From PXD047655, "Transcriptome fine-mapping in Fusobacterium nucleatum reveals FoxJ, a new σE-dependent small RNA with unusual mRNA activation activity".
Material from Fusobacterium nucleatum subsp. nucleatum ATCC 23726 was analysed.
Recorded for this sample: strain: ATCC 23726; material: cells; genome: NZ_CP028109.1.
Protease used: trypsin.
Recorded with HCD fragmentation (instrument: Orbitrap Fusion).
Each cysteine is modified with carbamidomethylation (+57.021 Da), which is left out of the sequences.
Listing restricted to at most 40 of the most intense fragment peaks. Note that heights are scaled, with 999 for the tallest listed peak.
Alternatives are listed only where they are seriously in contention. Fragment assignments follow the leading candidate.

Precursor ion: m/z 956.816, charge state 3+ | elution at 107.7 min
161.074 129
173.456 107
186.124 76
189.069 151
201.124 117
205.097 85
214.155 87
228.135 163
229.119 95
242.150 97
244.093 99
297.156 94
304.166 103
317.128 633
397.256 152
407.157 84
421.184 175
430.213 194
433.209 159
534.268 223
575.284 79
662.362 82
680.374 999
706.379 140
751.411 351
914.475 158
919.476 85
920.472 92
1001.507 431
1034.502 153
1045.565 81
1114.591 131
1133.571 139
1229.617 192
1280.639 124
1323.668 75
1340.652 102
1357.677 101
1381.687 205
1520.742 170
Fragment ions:
161.07	a2+
189.07	b2+
201.12	internal VT
214.16	internal QI-CO
228.14	internal LN
229.12	internal DI
242.15	internal QI
244.09	internal QD
317.13	b3+
397.26	y3+
407.16	internal YQD
421.18	internal PGEH
430.21	b4+
534.27	internal PGEHI
662.36	y6-H2O+
680.37	y6+
751.41	y7+
914.48	y8+
1001.51	y9+
1114.59	y10+
1229.62	y11+
1340.65	y12-NH3+
1357.68	y12+
1520.74	y13+
Top candidate: GMQILNVTYGGTLYQDISYAPGEHIK (confidence 0.90)
Modified residues: none; Chemical formula: C129H198N32O40S; Monoisotopic mass: 2867.4164 Da; Explained intensity: 74%; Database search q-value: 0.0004; Species: Fusobacterium nucleatum; Measured neutral mass: 2867.426 Da
Likely also present: FGVEVTFVDTSNLEEVK, charge 2, m/z 956.98; its peaks: b2+ 205.10, b3+ 304.17, b4+ 433.21, y8+ 919.48, y9+ 1034.50, y10+ 1133.57, y11+ 1280.64, y12+ 1381.69